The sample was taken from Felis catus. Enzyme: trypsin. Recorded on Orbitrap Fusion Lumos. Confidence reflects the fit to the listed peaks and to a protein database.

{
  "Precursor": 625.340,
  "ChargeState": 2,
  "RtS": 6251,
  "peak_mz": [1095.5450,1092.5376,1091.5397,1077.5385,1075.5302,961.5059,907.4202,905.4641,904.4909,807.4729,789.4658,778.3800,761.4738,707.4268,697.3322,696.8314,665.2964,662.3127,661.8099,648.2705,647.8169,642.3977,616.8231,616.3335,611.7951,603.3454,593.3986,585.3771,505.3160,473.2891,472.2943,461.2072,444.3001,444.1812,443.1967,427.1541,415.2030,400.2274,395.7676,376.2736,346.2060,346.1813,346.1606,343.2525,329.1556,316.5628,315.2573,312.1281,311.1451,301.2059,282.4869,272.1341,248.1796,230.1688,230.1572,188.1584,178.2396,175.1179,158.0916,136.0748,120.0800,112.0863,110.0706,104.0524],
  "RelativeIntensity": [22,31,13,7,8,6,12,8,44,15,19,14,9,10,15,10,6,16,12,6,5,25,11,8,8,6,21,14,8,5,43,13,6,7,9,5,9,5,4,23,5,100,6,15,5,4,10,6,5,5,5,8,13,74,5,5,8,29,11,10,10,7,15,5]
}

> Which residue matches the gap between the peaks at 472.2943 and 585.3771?
A gap of 113.0828 fits leucine or isoleucine (L/I), residue mass 113.0841.

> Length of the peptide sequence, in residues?
A total of 9 residues.

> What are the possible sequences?
1. [TMT6plex]-LEIGFN[Deamidated]GNR, 99%

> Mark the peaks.
346.18 is y3 | 230.17 is whole tag | 904.49 is b6 | 472.29 is b2 | 175.12 is y1 | 642.40 is b4 | 789.47 is b5 | 343.25 is b1 | 585.38 is b3 | 778.38 is y7 | 461.21 is y4 | 907.42 is y8 | 616.82 is p-NH3++ | 158.09 is y1-NH3 | 120.08 is imm F | 315.26 is a1 | 761.47 is a5 | 443.20 is y4-H2O | 616.33 is p-H2O++ | 272.13 is y2-NH3 | 444.18 is y4-NH3 | 112.09 is imm R-NH3 | 665.30 is y6 | 444.30 is a2 | 648.27 is y6-NH3 | 961.51 is b7 | 329.16 is y3-NH3

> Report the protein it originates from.
Transmembrane 9 superfamily member (TM9SF3, A0ABI7WYQ7), residues 133 to 141.

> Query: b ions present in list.
b1, b2, b3, b4, b5, b6 and b7.

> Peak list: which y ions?
y1, y3, y4, y6, y7 and y8.